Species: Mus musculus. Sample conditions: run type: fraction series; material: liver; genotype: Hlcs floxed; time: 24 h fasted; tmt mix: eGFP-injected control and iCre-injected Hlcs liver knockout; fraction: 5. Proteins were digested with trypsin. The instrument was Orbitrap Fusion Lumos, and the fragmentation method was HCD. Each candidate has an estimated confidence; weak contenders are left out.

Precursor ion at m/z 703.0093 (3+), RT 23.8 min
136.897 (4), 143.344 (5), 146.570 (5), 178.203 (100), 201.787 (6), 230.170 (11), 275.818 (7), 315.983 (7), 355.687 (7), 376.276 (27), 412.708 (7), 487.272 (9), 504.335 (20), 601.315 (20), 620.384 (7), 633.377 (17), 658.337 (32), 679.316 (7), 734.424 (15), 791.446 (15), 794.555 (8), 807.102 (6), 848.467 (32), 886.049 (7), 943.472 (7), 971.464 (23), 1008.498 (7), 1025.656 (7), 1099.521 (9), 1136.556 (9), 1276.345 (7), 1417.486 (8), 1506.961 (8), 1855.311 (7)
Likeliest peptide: [+229.1629]-AEGNGPSEQC[+57.0215]GGTEQK[+229.1629]
Reliability: confident, 99%
Calculated monoisotopic mass: 2106.0053 Da
Error: +0.3 ppm
Explained intensity: 53%
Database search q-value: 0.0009
Source protein: NHS-like protein 1 (Nhsl1, Q8CAF4)
Residues: 1571-1586
Species: Mus musculus
Precursor neutral mass: 2106.006 Da
Stretches of unproven order: A1-G3, P6-E8
Identified fragments: 230.170 [cleaved tag]; 376.276 [y1]; 487.272 [b3]; 504.335 [y2]; 601.315 [b4]; 633.377 [y3]; 658.337 [b5]; 734.424 [y4]; 791.446 [y5]; 848.467 [y6]; 943.472 [a8]; 971.464 [b8]; 1008.498 [y7]; 1099.521 [b9]; 1136.556 [y8]